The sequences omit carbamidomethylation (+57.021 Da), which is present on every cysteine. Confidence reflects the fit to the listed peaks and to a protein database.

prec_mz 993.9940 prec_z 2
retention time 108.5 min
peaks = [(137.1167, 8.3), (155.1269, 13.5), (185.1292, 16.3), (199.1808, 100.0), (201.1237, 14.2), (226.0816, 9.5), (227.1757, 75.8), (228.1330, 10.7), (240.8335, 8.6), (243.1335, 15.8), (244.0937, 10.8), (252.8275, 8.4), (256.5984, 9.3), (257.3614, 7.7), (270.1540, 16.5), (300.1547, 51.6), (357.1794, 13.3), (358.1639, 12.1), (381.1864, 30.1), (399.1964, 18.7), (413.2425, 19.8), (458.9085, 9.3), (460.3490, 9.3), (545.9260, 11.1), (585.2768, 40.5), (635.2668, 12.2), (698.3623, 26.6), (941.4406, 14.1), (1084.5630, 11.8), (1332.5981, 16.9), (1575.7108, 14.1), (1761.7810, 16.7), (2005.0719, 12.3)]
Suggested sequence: ILADLEDYLNELWEDK(+8.01), 0.99
Mods: a heavy SILAC label on K16 | Intensity explained: 76% | Bonds covered: 8 of 15 | Observed mass: 1985.973 Da | Order not shown by the fragments: A3-D4, L5-L9, N10-E11
Assigned peaks: 199.1808 [a2] | 227.1757 [b2] | 300.1547 [int LAD] | 585.2768 [y4] | 381.1864 [y3-18] | 698.3623 [y5] | 413.2425 [b4] | 399.1964 [y3] | 270.1540 [y2] | 185.1292 [int LA] | 243.1335 [int LE] | 941.4406 [y7] | 155.1269 [y1] | 357.1794 [int LNE] | 358.1639 [int DLE] | 244.0937 [int NE] | 228.1330 [int LN] | 226.0816 [int NE-18] | 137.1167 [y1-18]

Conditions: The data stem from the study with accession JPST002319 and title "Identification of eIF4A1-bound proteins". The sample originates from Homo sapiens. Conditions of this sample: strain: HEK293; material: cells; extract: streptavidin pulldown; silac mix: light naive cells vs heavy SBP-tagged eIF4A1-expressing cells. The proteins had been digested by trypsin. MS instrument: Q Exactive.